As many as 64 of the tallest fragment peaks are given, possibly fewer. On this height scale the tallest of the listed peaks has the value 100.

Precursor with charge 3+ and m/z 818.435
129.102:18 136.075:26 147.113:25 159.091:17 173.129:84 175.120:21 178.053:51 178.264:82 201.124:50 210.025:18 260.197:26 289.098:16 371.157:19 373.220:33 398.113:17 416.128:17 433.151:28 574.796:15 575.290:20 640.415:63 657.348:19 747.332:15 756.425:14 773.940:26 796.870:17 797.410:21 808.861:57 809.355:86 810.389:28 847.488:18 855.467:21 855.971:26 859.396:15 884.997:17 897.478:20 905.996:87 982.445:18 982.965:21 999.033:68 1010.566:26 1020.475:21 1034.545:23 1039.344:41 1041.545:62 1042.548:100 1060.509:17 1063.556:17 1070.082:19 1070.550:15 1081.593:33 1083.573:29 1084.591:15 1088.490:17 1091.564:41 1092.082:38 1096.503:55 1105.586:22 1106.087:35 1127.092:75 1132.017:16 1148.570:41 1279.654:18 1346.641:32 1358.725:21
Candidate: TVAGGAWTYNTTSAVTVK[Carbamyl]SAIRR
P(correct): 0.25
Not ruled out: anything else, probability 0.75
Measured neutral mass: 2452.283 Da
Explained peaks:
y1 175.12
y14 2+ 773.94
y15 2+ 855.47
y16 2+ 906.00
y17 2+ 999.03
y18 2+ 1034.55
y20 2+ 1091.56
y21 2+ 1127.09
b2 201.12
y16-NH3 2+ 897.48
a2 173.13
immonium Y 136.08
immonium W 159.09
y15 2+ isotope 855.97

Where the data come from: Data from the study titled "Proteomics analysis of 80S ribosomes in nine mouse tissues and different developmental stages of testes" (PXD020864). Taxon: Mus musculus. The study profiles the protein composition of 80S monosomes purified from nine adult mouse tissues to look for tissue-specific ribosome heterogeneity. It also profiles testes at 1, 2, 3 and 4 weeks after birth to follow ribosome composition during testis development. Sample conditions: material: kidney; time: adult; extract: 80S ribosome (monosome) proteins. Proteolytic enzyme: trypsin. Peptides were fragmented with HCD and the spectra were recorded on Orbitrap Fusion Lumos.